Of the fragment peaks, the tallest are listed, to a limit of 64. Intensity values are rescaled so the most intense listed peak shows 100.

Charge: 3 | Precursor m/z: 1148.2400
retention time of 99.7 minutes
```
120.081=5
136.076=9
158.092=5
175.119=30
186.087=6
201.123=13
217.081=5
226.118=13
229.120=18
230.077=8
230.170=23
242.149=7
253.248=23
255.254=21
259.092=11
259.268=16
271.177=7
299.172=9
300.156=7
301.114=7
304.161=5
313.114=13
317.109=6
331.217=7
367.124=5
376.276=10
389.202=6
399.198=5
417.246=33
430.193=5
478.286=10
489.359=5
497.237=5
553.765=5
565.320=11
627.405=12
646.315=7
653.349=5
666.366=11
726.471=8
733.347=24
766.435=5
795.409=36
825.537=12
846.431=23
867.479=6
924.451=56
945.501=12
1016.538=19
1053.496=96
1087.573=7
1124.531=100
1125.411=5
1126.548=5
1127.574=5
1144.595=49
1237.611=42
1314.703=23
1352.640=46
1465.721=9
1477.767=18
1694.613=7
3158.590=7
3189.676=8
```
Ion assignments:
- y1 +R, 175.12
- y2 +E, 304.16
- y3 +L, 417.25
- y5 +ND, 646.32
- y6 +S, 733.35
- y7 +I, 846.43
- y8 +V, 945.50
- y9 +A, 1016.54
- y10 +A, 1087.57
- y11 +G, 1144.60
- y13 +GL, 1314.70
- y14 +Y, 1477.77
- b1 +(+229.16)-T, 331.22
- b2 +F, 478.29
- b3 +S, 565.32
- b4 +T, 666.37
- b5 +E, 795.41
- b6 +E, 924.45
- b7 +E, 1053.50
- b8 +A, 1124.53
- b9 +I, 1237.61
- b10 +D, 1352.64
- b11 +L, 1465.72
- y1-NH3, 158.09
- y11-NH3, 1127.57
- internal AN, 186.09
- internal TV, 201.12
- internal DT, 217.08
- internal ID, 229.12
- internal ND, 230.08
- internal LGA, 242.15
- internal EE, 259.09
- internal LAN, 299.17
- internal AID, 300.16
- internal AND, 301.11
- internal SND, 317.11
- internal NDTV, 430.19
- immonium F, 120.08
- immonium Y, 136.08
- whole tag, 230.17
Putative IDs: {"(+229.16)-TFSTEEEAIDLANDTVYGLGAAVISNDLER": 0.99}
Modified residues: a TMT 6/10/11-plex tag on the N-terminus
Precursor mass error: -0.2 ppm
Backbone bonds with an ion: 23 of 29
From protein: Aminoaldehyde dehydrogenase 2, peroxisomal (AMADH2, Q93YB2)
Protein positions: 403-432
Protein's organism: Pisum sativum

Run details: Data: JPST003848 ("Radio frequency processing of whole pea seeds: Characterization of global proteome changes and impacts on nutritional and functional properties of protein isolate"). Sample origin: Lathyrus oleraceus subsp. oleraceus. Conditions of this sample: material: seed protein isolate. Proteolysis was carried out with trypsin. Data were collected on Q Exactive.